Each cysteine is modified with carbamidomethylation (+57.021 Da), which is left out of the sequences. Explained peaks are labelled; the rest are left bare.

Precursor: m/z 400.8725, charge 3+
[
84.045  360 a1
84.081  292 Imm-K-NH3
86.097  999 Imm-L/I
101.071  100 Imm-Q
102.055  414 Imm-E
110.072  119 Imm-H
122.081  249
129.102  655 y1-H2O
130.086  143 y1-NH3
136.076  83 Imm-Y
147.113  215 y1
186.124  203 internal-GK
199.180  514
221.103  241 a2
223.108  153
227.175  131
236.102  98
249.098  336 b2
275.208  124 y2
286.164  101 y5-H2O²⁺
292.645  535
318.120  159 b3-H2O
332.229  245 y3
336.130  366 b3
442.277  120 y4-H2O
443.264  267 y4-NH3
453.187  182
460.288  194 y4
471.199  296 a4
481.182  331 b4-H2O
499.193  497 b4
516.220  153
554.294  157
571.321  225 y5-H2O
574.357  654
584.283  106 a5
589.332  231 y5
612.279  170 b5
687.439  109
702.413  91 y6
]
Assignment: [-17.0265]-QHSYIEQGKK
Conf.: firm, 99%
Molecular formula: C53H81N15O17; Theoretical neutral mass: 1199.5935 Da; Precursor mass error: +1.8 ppm; Share of listed intensity explained: 72%; Bonds covered: 8 of 9; Protein match: Transcriptional repressor CTCF (CTCF, P49711); Location: 459-468; Protein's organism: Homo sapiens; Observed mass: 1199.596 Da

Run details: The specimen is from Homo sapiens. The proteins underwent trypsin digestion. The peptide ions were fragmented by HCD.